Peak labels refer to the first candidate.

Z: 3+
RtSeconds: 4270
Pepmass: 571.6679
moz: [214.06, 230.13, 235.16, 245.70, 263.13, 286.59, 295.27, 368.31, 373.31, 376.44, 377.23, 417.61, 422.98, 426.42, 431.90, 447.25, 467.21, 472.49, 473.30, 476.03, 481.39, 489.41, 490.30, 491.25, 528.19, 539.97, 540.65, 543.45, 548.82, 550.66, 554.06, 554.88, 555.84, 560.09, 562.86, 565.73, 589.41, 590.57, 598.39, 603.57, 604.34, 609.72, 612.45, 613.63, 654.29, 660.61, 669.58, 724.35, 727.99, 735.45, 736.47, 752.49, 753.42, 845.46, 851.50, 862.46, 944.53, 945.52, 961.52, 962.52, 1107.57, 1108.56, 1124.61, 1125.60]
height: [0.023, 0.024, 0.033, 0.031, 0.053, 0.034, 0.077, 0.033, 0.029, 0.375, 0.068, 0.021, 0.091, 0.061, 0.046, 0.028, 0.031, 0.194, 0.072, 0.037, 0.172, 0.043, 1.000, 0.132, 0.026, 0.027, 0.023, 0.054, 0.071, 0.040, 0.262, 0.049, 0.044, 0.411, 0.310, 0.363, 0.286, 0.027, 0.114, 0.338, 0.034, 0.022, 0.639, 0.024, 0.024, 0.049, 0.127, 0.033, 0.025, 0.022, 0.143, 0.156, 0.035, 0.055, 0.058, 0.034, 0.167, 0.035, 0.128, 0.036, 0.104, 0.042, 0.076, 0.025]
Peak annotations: {"y2": 490.30, "b11++": 612.45, "y1": 376.44, "precursor-H2O+++": 565.73, "b11-H2O++": 603.57, "b10++": 562.86, "y3": 589.41, "b10-H2O++": 554.06, "b9-H2O++ or y10+++": 472.49, "b9++": 481.39, "b9-NH3": 944.53, "y4": 752.49, "y11++": 736.47, "y2 13C": 491.25, "b9": 961.52, "b12++": 669.58, "b10-NH3": 1107.57, "b8-H2O++": 422.98, "b10": 1124.61, "y5": 851.50, "b8-NH3": 845.46, "b8++": 431.90, "b10-NH3 13C": 1108.56, "y6++": 476.03, "b9 13C": 962.52, "b9-NH3 13C": 945.52, "y4 13C": 753.42, "b8": 862.46, "y2++": 245.70, "y3 13C": 590.57, "b10 13C": 1125.60}
First choice: QIGVEHVVVYVNK(+229.16)
Certainty: 0.99
Modified residues: a TMT 6/10/11-plex tag on K13; Formula: C76[13C]4H130N19[15N]O21; Calculated monoisotopic mass: 1711.9824 Da; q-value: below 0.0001; Neutral mass: 1711.982 Da; Residues the ladder does not order: Q1-I2, G3-V7

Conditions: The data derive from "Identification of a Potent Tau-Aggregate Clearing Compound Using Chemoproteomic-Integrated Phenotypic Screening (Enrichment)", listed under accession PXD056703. Organism(s): Homo sapiens. The sample: strain: SH-SY5Y; material: cell lysate; extract: streptavidin enrichment of probe-labelled proteins. Enzymatic digestion was performed using trypsin. The peptide ions were fragmented by CID; the mass spectrometer was Orbitrap Fusion Lumos. Fragment masses are of low resolution, good to about 0.5 m/z.